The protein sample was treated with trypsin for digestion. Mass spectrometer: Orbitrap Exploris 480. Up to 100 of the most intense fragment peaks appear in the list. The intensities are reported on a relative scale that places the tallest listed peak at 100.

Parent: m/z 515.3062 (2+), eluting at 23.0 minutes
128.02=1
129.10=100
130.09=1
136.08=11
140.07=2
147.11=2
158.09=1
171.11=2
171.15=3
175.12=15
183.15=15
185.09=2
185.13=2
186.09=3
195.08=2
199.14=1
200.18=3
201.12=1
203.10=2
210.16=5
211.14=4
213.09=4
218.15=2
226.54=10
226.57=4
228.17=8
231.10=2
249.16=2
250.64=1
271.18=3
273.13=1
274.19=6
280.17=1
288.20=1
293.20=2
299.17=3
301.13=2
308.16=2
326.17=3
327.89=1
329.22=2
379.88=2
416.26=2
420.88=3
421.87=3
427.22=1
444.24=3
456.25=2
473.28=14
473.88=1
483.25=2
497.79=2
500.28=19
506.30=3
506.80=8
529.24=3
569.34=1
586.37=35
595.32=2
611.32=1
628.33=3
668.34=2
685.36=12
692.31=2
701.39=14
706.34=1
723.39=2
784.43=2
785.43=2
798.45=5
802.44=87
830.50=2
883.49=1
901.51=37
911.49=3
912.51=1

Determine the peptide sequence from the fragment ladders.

For precursor m/z 515.3062 and charge 2+: neutral mass 1028.598 Da.

In the y series, reading runs from the C-terminus and begins at water plus a proton (19.018):
y1 175.12: +156.10 = R
y2 288.20: +113.08 = L/I
y3 416.26: +128.06 = Q
y4 473.28: +57.02 = G
y5 586.37: +113.09 = L/I
y6 701.39: +115.02 = D
y7 802.44: +101.05 = T
y8 901.51: +99.07 = V
Difference between MH+ and the last y ion: 128.10 = K

Beginning at a proton (1.007), read the b ions from the N-terminus:
b2 228.17: +227.16 = perhaps K + V (order unknown)
b3 329.22: +101.05 = T
b4 444.24: +115.02 = D

Matched to KVTDIGQLR, 1028.598 Da calc. The steps do not tell L from I, so the letters chosen there are not shown by the ladders.

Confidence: 0.99
Fragment assignments: 158.09 y1-NH3, 171.11 int IG, 175.12 y1, 186.09 int GQ, 200.18 a2, 201.12 int VT, 210.16 b2-H2O, 211.14 b2-NH3, 228.17 b2, 271.18 y2-NH3, 288.20 y2, 299.17 int IGQ, 329.22 b3, 416.26 y3, 427.22 b4-NH3, 444.24 b4, 456.25 y4-NH3, 473.28 y4, 506.30 precursor-H2O++, 506.80 precursor-NH3++, 569.34 y5-NH3, 586.37 y5, 701.39 y6, 784.43 y7-H2O, 802.44 y7, 883.49 y8-H2O, 901.51 y8